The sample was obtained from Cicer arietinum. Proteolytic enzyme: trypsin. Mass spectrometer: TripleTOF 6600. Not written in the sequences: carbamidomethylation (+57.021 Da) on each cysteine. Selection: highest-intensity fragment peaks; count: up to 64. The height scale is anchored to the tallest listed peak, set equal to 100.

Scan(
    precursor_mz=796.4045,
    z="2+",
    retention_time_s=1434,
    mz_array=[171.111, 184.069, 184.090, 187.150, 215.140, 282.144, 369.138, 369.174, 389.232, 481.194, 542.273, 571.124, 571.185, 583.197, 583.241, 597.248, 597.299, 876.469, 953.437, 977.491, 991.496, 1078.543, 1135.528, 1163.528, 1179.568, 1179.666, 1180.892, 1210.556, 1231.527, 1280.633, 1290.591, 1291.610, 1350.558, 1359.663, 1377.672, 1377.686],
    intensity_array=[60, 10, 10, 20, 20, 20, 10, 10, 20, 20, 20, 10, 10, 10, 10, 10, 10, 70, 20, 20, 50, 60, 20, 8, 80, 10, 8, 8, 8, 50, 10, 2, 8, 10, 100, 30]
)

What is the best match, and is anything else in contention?
ITPTTSDTEVSALEK
Estimated probability: 0.99

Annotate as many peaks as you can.
389.232 -> y3 +LEK, 876.469 -> y8, 991.496 -> y9 +D, 1078.543 -> y10 +S, 1179.568 -> y11 +T, 1280.633 -> y12 +T, 1377.672 -> y13 +P, 215.140 -> b2 +IT, 1359.663 -> y13-H2O

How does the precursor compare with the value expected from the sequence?
The calculated m/z is 796.4067, so the error is -2.8 ppm.